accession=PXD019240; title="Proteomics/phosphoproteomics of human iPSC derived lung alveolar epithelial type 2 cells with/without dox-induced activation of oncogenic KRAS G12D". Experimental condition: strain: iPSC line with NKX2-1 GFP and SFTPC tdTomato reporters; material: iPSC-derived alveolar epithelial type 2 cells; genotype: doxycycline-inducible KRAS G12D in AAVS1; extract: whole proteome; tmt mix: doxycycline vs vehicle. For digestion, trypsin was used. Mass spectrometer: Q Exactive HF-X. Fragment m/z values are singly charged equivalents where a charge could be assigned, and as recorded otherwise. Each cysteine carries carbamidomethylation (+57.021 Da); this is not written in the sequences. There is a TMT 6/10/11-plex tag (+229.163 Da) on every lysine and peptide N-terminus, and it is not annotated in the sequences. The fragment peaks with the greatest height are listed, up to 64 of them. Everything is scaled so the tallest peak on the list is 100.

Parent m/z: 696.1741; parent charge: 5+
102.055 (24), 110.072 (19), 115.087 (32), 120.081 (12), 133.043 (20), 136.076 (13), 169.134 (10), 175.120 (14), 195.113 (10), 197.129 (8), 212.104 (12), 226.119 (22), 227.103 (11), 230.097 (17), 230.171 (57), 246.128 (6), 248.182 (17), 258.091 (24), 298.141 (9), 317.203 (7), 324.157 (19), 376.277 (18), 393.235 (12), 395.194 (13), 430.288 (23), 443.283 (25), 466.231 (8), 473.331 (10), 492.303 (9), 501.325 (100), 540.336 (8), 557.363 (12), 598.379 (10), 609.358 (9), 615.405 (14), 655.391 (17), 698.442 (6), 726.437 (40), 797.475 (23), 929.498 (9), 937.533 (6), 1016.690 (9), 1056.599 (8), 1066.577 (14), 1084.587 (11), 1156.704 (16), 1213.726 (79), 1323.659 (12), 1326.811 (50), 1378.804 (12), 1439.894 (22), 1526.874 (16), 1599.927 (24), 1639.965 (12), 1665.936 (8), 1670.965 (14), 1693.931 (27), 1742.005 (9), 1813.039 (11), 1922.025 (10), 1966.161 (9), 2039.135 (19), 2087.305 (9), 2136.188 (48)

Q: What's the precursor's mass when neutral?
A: Evaluating 5 × (m/z − 1.00728) gives 3475.834 Da.

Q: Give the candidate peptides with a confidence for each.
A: SLAPQAGTEPCPPEAAACLLGGSKPVNLGR (almost certain, 99%)

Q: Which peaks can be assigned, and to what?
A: 175.120: y1 | 655.391: y6 | 1156.704: y9 | 1213.726: y10 | 1326.811: y11 | 1439.894: y12 | 1599.927: y13 | 1670.965: y14 | 1742.005: y15 | 1813.039: y16 | 2039.135: y18 | 2136.188: y19 | 317.203: b1 | 430.288: b2 | 501.325: b3 | 598.379: b4 | 726.437: b5 | 797.475: b6 | 1084.587: b9 | 937.533: b8-H2O | 1066.577: b9-H2O | 1323.659: b11-H2O | 473.331: a3 | 698.442: a5 | 1056.599: a9 | 169.134: internal PV-CO | 195.113: internal PP | 197.129: internal PV | 226.119: internal PQ | 227.103: internal EP | 230.097: internal PC-CO | 258.091: internal PC | 298.141: internal PEA | 324.157: internal PPE | 395.194: internal PPEA | 466.231: internal PPEAA | 102.055: imm E | 133.043: imm C(cam) | 230.171: whole tag

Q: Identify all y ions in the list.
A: y1, y6, y9, y10, y11, y12, y13, y14, y15, y16, y18 and y19.

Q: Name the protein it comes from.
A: Cation-independent mannose-6-phosphate receptor (IGF2R, P11717), residues 1410 to 1439.

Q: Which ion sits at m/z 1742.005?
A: The peak at m/z 1742.005 comes from y15, that is, the last 15 residues (AACLLGGSKPVNLGR), charge 1+.